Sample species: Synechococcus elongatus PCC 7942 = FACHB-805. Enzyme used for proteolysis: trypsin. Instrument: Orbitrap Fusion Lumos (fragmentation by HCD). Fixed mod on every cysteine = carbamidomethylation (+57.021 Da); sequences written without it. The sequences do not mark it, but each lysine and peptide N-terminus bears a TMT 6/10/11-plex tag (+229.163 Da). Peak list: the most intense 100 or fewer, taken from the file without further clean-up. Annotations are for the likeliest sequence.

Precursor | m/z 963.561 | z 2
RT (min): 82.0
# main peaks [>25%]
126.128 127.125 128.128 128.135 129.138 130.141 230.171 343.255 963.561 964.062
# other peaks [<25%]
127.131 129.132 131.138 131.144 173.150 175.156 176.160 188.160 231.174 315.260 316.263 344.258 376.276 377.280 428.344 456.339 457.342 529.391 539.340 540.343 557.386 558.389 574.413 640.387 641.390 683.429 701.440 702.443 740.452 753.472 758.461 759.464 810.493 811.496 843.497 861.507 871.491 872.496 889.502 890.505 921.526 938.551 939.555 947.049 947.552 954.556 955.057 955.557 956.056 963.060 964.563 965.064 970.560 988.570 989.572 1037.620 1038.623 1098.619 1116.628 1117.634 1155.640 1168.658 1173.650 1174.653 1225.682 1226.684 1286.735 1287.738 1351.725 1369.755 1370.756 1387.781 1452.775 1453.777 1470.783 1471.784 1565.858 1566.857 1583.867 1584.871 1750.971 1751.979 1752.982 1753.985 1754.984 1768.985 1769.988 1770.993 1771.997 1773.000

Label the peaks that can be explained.
126.128 (reporter ion), 127.125 (reporter ion), 127.131 (reporter ion), 128.128 (reporter ion), 128.135 (reporter ion), 129.132 (reporter ion), 129.138 (reporter ion), 130.141 (reporter ion), 131.138 (reporter ion), 131.144 (reporter ion), 230.171 (tag ion), 231.174 (tag ion+i), 315.260 (a(1)), 316.263 (a(1)+i), 343.255 (b(1)), 344.258 (b(1)+i), 376.276 (y(1)), 377.280 (y(1)+i), 428.344 (a(2)), 456.339 (b(2)), 457.342 (b(2)+i), 529.391 (a(3)), 539.340 (y(2)), 540.343 (y(2)+i), 557.386 (b(3)), 558.389 (b(3)+i), 640.387 (y(3)), 641.390 (y(3)+i), 753.472 (y(4)), 810.493 (y(5)), 811.496 (y(5)+i), 861.507 (a(6)), 871.491 (b(6)-H2O), 872.496 (b(6)-H2O+i), 889.502 (b(6)), 890.505 (b(6)+i), 921.526 (y(6)-NH3), 938.551 (y(6)), 939.555 (y(6)+i), 954.556 (prec-H2O^2), 955.057 (prec-H2O^2+i), 955.557 (prec-H2O^2+2i), 956.056 (prec-H2O^2+3i), 963.561 (prec^2), 964.062 (prec^2+i), 964.563 (prec^2+2i), 965.064 (prec^2+3i), 970.560 (b(7)-H2O), 988.570 (b(7)), 989.572 (b(7)+i), 1037.620 (y(7)), 1038.623 (y(7)+i), 1098.619 (b(8)-H2O), 1116.628 (b(8)), 1117.634 (b(8)+i), 1155.640 (b(9)-H2O), 1173.650 (b(9)), 1174.653 (b(9)+i), 1286.735 (b(10)), 1287.738 (b(10)+i), 1351.725 (y(10)-H2O), 1387.781 (b(11)), 1452.775 (y(11)-H2O), 1453.777 (y(11)-H2O+i), 1470.783 (y(11)), 1471.784 (y(11)+i), 1565.858 (y(12)-H2O), 1566.857 (y(12)-H2O+i), 1583.867 (y(12)), 1584.871 (y(12)+i)

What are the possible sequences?
LLTQGM[+15.9949]VQGLTYK
Chance of being right: 0.99
Other candidates: nothing close

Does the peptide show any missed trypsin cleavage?
Count: 0.

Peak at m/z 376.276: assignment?
m/z 376.276 is due to y(1), that is, the last residue (K), charge 1+.

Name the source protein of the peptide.
Leucine--tRNA ligase (leuS, Q31LW9), residues 583 to 595 (other genes whose proteins hold it: 1).